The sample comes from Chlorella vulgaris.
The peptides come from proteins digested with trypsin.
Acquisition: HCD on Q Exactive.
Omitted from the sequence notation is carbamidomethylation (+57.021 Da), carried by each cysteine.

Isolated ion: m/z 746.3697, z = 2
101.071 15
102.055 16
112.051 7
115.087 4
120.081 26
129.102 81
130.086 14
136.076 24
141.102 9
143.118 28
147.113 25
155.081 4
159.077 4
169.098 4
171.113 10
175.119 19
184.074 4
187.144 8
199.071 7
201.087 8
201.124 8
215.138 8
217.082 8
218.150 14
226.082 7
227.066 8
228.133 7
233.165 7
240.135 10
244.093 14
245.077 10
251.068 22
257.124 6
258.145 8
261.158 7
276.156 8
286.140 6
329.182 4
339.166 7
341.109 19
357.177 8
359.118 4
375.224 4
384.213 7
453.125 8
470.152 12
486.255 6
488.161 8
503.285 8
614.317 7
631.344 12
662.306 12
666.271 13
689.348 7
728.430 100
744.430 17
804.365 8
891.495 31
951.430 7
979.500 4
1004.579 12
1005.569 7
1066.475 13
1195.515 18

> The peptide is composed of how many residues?
12 residues.

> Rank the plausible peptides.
{"EDNELFIQQVEK": "confident"}

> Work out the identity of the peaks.
y1-H2O = 129.10, y7 = 891.50, Imm-F = 120.08, y1 = 147.11, b3-H2O = 341.11, y6 = 744.43, a1 = 102.06, Imm-Q = 101.07, y1-NH3 = 130.09, b4-H2O = 470.15, y8 = 1004.58, y5 = 631.34, b2 = 245.08, a2 = 217.08, b4 = 488.16, b2-H2O = 227.07, int. NEL = 357.18, y4 = 503.29, y2 = 276.16, y2-H2O = 258.15, int. NEL-H2O = 339.17, y5-NH3 = 614.32, y4-NH3 = 486.26, b3 = 359.12, y3 = 375.22

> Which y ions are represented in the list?
y1, y2, y3, y4, y5, y6, y7 and y8.

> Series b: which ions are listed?
b2, b3 and b4.